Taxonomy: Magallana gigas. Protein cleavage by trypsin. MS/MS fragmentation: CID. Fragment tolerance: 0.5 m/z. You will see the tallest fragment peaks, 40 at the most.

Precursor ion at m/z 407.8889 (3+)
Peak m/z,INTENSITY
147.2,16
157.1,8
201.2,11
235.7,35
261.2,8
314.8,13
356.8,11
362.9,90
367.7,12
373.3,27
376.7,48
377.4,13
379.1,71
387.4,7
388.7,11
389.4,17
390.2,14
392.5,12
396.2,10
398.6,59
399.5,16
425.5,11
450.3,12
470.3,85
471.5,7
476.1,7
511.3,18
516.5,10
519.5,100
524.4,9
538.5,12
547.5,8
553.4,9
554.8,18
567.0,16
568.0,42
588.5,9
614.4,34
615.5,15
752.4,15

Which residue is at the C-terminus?
K, that is, lysine.

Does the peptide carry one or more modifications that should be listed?
None.

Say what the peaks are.
147.2: y1
373.3: y3
470.3: y4
235.7: y4++
519.5: y8++
568.0: y9++
379.1: y9+++
476.1: b4
752.4: b6
376.7: b6++
425.5: b7++
538.5: b9++
367.7: b6-H2O++
157.1: a2
471.5: y4 isotope

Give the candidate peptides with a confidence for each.
SPYKLYPPEK
Confidence: near certain, 99%

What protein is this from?
ATP synthase subunit b (A0A8W8J0D1), residues 100 to 109; number of other genes with the same peptide: 6.

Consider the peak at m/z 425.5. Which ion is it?
m/z 425.5: b7++, the first 7 residues (SPYKLYP), charge 2+.

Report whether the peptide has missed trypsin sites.
1 in total, after K4.

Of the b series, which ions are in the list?
b4, b6, b7 and b9.